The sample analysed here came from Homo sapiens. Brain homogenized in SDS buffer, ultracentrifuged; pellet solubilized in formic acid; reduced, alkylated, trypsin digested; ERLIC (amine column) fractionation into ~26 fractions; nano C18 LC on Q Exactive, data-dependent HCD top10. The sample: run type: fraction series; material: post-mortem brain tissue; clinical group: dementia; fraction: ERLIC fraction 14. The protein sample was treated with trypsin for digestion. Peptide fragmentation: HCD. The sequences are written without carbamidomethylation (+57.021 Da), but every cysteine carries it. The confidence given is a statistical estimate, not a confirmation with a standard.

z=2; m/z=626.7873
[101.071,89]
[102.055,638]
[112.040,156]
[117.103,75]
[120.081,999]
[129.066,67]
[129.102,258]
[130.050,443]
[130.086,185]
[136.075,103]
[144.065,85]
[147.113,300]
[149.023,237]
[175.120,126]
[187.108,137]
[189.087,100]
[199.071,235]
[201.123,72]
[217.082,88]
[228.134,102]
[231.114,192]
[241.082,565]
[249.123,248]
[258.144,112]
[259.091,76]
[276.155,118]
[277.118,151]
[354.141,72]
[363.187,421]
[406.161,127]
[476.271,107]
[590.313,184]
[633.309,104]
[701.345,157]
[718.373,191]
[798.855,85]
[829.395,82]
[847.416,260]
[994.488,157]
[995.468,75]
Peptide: [Acetyl]-SEFEQNLSEK, very high, 99%
Calculated mass: 1251.5619 Da
Precursor mass error: -1.5 ppm
Share of listed intensity explained: 80%
Bond coverage: 9 of 9
Protein match: MICOS complex subunit MIC60 (IMMT, Q16891)
Position in protein: 507-516
Organism: Homo sapiens
Observed mass: 1251.560 Da
Stretches of unproven order: none
Explained peaks: 101.071 (imm Q) | 102.055 (a1) | 120.081 (imm F) | 129.102 (y1-H2O) | 130.050 (b1) | 130.086 (y1-NH3) | 147.113 (y1) | 189.087 (internal SE-CO) | 199.071 (internal SE-H2O) | 201.123 (internal LS) | 217.082 (internal SE) | 228.134 (internal NL) | 241.082 (b2-H2O) | 249.123 (internal EF-CO) | 258.144 (y2-H2O) | 259.091 (b2) | 276.155 (y2) | 277.118 (internal EF) | 363.187 (y3) | 406.161 (b3) | 476.271 (y4) | 590.313 (y5) | 701.345 (y6-NH3) | 718.373 (y6) | 847.416 (y7) | 994.488 (y8)